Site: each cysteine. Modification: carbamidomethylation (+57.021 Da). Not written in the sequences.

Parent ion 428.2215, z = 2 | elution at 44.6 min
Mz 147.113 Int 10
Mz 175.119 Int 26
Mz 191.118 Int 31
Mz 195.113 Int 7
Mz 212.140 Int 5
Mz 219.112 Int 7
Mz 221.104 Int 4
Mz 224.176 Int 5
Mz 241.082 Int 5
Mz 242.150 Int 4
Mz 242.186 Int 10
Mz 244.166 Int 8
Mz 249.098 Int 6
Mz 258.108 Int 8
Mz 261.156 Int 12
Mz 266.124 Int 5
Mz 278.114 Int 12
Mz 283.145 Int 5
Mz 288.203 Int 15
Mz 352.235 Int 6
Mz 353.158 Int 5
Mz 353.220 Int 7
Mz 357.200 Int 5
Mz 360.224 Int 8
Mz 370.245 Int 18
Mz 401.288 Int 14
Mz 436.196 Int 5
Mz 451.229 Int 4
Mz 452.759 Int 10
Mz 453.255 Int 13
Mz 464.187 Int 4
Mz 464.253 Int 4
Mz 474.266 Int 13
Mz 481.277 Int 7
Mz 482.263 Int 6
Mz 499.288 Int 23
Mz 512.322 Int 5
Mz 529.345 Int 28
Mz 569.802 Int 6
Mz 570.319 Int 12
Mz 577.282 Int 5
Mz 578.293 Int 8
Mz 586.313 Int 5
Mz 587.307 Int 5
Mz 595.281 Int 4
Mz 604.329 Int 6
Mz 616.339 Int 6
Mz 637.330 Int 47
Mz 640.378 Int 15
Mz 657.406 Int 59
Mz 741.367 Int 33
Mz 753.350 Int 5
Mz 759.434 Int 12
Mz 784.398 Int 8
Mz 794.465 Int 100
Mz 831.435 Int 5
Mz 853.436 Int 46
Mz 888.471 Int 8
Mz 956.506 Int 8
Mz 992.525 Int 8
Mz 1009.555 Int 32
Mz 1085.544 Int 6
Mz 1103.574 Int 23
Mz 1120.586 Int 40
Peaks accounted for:
y1+ 147.11
a2+ 191.12
b2+ 219.11
y2+ 261.16
y3+ 360.22
y4+ 474.27
b5-H2O+ 577.28
b5+ 595.28
y5+ 637.33
y6+ 784.40
Top candidate: AFYNVNK
Estimated probability: 99%
Formula: C40H58N10O11; Theoretical neutral mass: 854.4287 Da; Intensity explained: 16%; Backbone bonds with an ion: 6 of 6; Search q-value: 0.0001; From protein: Uncharacterized protein (g.40565, A0A1B6EX97); Residues: 461-467; Residues the ladder does not order: none
Likely also present: KLQEAESQHQQLLR (4+), giving y1+ 175.12, b2+ 242.19, y2+ 288.20, b3+ 370.25, y3+ 401.29, b4+ 499.29, y4+ 529.35, y5+ 657.41, y6+ 794.47, y8+ 1009.56

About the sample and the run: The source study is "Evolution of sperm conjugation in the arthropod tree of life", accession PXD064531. The sample: organism: Cuerna striata; material: spermatostyles (pooled from several males); extract: SDS-PAGE gel slice, in-gel tryptic digest; fraction: gel slice 2. Digestion of the proteins employed trypsin. The instrument in this experiment was Orbitrap Fusion Lumos.